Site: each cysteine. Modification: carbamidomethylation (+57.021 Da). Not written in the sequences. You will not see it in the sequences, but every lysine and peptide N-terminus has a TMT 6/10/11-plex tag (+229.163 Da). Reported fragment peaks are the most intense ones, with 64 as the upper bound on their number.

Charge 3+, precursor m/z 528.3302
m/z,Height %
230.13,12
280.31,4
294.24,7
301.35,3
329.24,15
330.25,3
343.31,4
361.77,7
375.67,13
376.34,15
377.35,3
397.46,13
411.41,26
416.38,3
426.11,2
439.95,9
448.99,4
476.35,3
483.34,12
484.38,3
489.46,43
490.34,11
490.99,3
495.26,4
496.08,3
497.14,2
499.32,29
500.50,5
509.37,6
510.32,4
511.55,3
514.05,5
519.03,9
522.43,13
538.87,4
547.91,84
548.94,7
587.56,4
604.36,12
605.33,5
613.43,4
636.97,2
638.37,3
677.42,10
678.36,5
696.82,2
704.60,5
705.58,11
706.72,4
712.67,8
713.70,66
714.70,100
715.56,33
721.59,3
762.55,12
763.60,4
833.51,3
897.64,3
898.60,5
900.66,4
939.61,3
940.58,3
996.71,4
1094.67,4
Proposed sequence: KYAGTDIK, probability 99%
Formula: C64[13C]12H126N13[15N]3O19
Calculated mass: 1581.9699 Da
Intensity explained: 37%
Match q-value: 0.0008
Protein: Co-chaperonin GroES (groES, P22880)
Location: 77-84
Organism: Synechococcus elongatus
Measured neutral mass: 1581.969 Da
Termini: one end was not made by the enzyme
Stretches of unproven order: T5-D6
Explained peaks:
376.34	y1
489.46	y2
705.58	y4
762.55	y5
833.51	y6
996.71	y7
587.56	b1
375.67	b2²⁺
411.41	b3²⁺
439.95	b4²⁺
1094.67	b6
547.91	b6²⁺
604.36	b7²⁺ or y3
522.43	prec-H2O³⁺
377.35	y1 13C
706.72	y4 13C
763.60	y5 13C

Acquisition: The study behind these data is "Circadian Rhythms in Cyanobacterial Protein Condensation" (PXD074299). Derived from Synechococcus elongatus PCC 7942 = FACHB-805. Conditions of this sample: strain: PCC 7942; time: dusk; extract: insoluble pellet fraction. For digestion, trypsin was used. Which instrument and fragmentation? Orbitrap Fusion Lumos and CID. Expect fragment mass errors of up to 0.5 m/z.